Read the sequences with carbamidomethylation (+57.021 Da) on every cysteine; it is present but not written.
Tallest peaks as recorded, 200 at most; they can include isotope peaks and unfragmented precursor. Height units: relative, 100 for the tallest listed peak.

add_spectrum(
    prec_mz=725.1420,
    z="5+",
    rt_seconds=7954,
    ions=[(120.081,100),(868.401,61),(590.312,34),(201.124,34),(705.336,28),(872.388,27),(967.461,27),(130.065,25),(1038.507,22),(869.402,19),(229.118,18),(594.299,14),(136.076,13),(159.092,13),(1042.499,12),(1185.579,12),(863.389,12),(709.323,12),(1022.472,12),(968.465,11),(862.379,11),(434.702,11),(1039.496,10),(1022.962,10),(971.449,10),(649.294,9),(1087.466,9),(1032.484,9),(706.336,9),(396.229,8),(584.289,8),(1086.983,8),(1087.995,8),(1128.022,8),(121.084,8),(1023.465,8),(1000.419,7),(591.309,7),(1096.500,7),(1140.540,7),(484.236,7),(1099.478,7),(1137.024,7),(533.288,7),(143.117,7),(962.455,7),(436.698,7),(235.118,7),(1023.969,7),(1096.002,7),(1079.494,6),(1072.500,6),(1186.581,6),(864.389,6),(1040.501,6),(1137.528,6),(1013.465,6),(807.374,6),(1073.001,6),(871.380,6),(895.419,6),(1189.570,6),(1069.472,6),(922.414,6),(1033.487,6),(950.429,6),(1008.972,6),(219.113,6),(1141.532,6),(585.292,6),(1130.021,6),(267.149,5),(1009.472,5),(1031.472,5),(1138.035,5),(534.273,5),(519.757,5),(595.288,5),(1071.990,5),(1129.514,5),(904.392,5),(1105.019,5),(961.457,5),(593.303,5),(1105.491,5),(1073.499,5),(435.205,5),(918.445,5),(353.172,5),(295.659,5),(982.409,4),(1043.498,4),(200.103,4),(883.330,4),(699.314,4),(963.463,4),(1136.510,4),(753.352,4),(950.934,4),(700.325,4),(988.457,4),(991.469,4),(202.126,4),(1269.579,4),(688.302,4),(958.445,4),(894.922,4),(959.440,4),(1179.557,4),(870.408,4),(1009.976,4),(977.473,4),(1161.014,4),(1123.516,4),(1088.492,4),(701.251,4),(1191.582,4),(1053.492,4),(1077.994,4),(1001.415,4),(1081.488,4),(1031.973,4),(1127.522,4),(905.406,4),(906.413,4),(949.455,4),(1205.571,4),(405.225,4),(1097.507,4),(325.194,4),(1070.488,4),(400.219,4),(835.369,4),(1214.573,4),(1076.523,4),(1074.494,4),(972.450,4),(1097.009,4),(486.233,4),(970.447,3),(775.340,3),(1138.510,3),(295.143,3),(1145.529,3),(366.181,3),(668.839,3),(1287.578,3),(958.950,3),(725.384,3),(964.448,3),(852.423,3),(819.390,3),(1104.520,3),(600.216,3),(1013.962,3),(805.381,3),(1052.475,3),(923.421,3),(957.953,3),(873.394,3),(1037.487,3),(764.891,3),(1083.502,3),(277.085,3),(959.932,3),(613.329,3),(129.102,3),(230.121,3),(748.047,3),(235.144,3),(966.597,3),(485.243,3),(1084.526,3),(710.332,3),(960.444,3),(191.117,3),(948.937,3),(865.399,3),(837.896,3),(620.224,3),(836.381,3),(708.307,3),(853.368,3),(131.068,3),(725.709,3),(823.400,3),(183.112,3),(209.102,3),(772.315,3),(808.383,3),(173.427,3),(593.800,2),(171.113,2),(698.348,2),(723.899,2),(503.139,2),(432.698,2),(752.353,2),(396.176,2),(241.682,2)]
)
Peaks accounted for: 325.194 (y(3) +GSR(+6.02)); 396.229 (y(4) +A); 533.288 (y(5) +H); 267.149 (y(5)²⁺); 590.312 (y(6) +G); 295.659 (y(6)²⁺); 705.336 (y(7) +D); 353.172 (y(7)²⁺); 868.401 (y(8) +Y); 434.702 (y(8)²⁺); 967.461 (y(9) +V); 484.236 (y(9)²⁺); 1038.507 (y(10) +A); 519.757 (y(10)²⁺); 1185.579 (y(11) +F); 593.303 (y(11)²⁺); 1127.522 (y(20)²⁺); 229.118 (b(2) +VE); 620.224 (b(5) +M(+15.99)ED); 1000.419 (b(9)); 1099.478 (b(10) +V); 1008.972 (b(19)²⁺); 1145.529 (b(21)²⁺ +WS); 688.302 (y(7)-NH3); 949.455 (y(9)-H2O); 950.429 (y(9)-NH3); 584.289 (y(11)-H2O²⁺); 982.409 (b(9)-H2O); 1136.510 (b(21)-H2O²⁺); 201.124 (a(2)); 143.117 (internal AV-CO); 171.113 (internal AV); 191.117 (internal FA-CO); 209.102 (internal AH); 219.113 (internal FA); 235.118 (internal PH); 277.085 (internal EM(+15.99)); 295.143 (internal FF); 366.181 (internal FFA); 405.225 (internal GIPH); 649.294 (internal PHGLED); 120.081 (imm. F); 136.076 (imm. Y); 159.092 (imm. W); 121.084 (imm. F iso1); 202.126 (a(2) iso1); 230.121 (b(2) iso1); 435.205 (y(8)²⁺ iso1); 593.800 (y(11)²⁺ iso1); 706.336 (y(7) iso1); 869.402 (y(8) iso1); 870.408 (y(8) iso2); 968.465 (y(9) iso1); 1001.415 (b(9) iso1); 1009.472 (b(19)²⁺ iso1); 1009.976 (b(19)²⁺ iso2); 1128.022 (y(20)²⁺ iso1); 1186.581 (y(11) iso1)
Rank 1: VEM(+15.99)EDAHTAVVGIPHGLEDWSFFAVYDGHAGSR(+6.02), probability 0.85 or VEMEDAH(+15.99)TAVVGIPHGLEDWSFFAVYDGHAGSR(+6.02), probability 0.05
The site of the modification is ambiguous.
PTMs: oxidation on M3 and a heavy SILAC label on R33
Molecular formula: C155[13C]6H231N43O51S
Calculated monoisotopic mass: 3620.6726 Da
Intensity explained: 47%
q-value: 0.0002
Source protein: Protein phosphatase 1B (PPM1B, O75688)
Species: Homo sapiens
Order taken from the database: V1-E2, M3-D5, A6-A9, V11-I13, P14-D19, W20-S21, G31-R33

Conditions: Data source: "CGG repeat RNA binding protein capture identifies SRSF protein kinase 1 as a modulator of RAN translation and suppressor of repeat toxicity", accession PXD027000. Species sampled: Homo sapiens. Sample conditions: strain: HEK293T; material: cells; extract: FLAG pull-down of PP7-tagged RNA. Digestion was done with trypsin. The spectra come from Orbitrap Fusion, and fragmentation was by HCD.